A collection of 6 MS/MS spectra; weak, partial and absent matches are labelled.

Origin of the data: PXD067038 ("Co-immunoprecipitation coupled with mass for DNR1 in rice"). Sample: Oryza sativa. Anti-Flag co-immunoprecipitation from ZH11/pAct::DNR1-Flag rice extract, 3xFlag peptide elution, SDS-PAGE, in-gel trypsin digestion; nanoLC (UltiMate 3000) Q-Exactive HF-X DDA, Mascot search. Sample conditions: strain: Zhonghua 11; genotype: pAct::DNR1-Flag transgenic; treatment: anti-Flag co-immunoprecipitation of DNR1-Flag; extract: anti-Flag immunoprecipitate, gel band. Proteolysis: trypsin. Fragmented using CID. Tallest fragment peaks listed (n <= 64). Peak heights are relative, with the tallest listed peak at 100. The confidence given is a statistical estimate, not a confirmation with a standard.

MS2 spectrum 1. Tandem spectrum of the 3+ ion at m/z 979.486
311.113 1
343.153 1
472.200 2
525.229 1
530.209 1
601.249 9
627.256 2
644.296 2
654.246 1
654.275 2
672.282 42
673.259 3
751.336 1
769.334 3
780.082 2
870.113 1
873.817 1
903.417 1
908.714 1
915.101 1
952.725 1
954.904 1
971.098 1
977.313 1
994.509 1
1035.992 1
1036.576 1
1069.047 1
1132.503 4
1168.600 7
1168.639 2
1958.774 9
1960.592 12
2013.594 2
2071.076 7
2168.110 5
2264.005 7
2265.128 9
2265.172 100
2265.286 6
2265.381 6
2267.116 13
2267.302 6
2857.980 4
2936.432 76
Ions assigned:
2071.08 → y21
2168.11 → y22 +P
2265.17 → y23 +P
1168.60 → y24(2+) +A
530.21 → b5
601.25 → b6 +A
672.28 → b7 +A
769.33 → b8 +P
654.28 → b7-18
751.34 → b8-18
2936.43 → precursor
First choice: AEEEAAAPPPPPPPAAEEKPAEAEAAVATK [toss-up, 60%]

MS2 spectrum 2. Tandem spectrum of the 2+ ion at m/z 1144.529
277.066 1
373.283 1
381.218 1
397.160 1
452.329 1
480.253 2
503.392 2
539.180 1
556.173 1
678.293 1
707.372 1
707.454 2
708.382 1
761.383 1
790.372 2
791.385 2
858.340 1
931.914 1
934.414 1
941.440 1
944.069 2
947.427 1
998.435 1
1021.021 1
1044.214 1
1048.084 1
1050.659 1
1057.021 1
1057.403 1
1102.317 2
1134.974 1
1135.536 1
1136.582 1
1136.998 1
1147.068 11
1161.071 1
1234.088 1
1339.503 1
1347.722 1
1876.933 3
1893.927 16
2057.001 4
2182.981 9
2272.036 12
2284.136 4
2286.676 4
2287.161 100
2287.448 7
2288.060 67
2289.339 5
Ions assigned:
707.37 → y7
1893.93 → y18
2057.00 → y19 +Y
790.37 → b7
1135.54 → precursor-18(2+)
2288.06 → precursor
First choice: (+57.02)-SSYPGQITGNM(+15.99)IC(+57.02)VGFLEGGK [toss-up, 40%]

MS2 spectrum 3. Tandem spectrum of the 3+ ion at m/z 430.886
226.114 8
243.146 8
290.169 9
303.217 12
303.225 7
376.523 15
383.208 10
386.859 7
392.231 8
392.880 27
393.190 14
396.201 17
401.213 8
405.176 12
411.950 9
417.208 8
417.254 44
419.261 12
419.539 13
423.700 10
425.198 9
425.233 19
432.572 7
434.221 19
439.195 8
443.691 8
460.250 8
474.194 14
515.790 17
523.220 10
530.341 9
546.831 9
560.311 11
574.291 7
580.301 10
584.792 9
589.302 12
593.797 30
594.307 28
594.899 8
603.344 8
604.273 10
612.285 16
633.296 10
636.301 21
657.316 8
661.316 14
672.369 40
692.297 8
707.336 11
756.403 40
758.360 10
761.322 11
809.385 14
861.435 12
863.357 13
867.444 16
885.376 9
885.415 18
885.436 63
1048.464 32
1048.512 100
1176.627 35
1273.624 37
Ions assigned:
303.22 → y2 +KR
417.25 → y3 +N
530.34 → y4 +I
756.40 → y6 +D(-18.01)E
885.44 → y7 +E
1048.51 → y8 +Y
243.15 → b2 +NK
761.32 → b6
867.44 → y7-18
434.22 → y7-18(2+)
580.30 → y9-17(2+)
First choice: NKYED(-18.01)EINKR [toss-up, 50%]; or NKYEDE(-18.01)INKR [long shot, 35%]
The site of the modification is ambiguous.

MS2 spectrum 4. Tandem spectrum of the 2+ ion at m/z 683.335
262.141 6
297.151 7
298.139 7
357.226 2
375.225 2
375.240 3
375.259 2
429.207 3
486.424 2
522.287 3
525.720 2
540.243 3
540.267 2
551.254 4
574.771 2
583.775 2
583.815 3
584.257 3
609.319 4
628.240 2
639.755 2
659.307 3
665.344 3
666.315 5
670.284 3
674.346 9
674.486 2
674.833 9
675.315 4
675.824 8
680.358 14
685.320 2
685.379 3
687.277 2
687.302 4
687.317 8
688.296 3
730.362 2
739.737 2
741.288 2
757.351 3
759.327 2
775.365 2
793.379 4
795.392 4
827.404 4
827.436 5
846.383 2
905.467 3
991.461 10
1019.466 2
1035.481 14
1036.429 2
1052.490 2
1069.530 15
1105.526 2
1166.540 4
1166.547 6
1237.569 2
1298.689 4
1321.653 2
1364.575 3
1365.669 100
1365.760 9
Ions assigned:
262.14 → y2 +DK
375.23 → y3 +I
522.29 → y4 +F
609.32 → y5 +S
680.36 → y6 +A
827.44 → y7 +F
1069.53 → y9 +NQ
297.15 → b3 +S(-18.01)LN
757.35 → b7
991.46 → b9 +SF
1052.49 → y9-17
1166.55 → y10-17
583.78 → y10-17(2+)
674.35 → precursor-18(2+)
674.83 → precursor-17(2+)
1365.67 → precursor
First choice: S(-18.01)LNNQFASFIDK [very likely, 90%]

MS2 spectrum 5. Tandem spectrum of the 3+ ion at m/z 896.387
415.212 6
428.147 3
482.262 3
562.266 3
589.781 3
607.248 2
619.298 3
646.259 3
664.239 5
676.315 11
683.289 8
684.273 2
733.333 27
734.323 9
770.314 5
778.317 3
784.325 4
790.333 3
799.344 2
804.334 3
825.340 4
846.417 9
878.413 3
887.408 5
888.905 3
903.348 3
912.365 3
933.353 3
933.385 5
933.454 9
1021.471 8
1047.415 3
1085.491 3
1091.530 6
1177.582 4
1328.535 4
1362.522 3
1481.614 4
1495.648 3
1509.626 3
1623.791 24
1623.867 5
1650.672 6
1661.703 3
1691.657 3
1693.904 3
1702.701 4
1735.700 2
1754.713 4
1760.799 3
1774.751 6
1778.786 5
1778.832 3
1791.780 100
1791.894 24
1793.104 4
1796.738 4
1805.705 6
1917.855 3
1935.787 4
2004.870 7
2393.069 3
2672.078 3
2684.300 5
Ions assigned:
415.21 → y5
562.27 → y6 +F
619.30 → y7 +G
676.32 → y8 +G
733.33 → y9 +G
846.42 → y10 +L
933.45 → y11 +S
1091.53 → y13 +AS
589.78 → y14(2+) +S
1917.86 → y23
2004.87 → y24 +S
683.29 → b8
770.31 → b9 +S
933.39 → b10 +Y
1047.42 → b12 +GG
1362.52 → b17
1509.63 → b18 +F
1754.71 → b21 +SAS
1481.61 → a18
First choice: GGGGSFGYSYGGGSGGGFSASSLGGGFGGGS(-18.01)R [long shot, 35%]

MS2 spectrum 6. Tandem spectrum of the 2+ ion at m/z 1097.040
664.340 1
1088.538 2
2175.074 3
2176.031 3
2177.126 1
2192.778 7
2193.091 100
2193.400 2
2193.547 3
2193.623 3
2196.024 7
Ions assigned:
664.34 → b6
1088.54 → precursor-17(2+)
2193.09 → precursor
First choice: LGEHNID(-18.01)VLEGNEQFINAAK [long shot, 15%]; or LGEHNIDVLEGNE(-18.01)QFINAAK [long shot, 10%]; or LGEHNIDVLE(-18.01)GNEQFINAAK [long shot, 10%]
The site of the modification is ambiguous.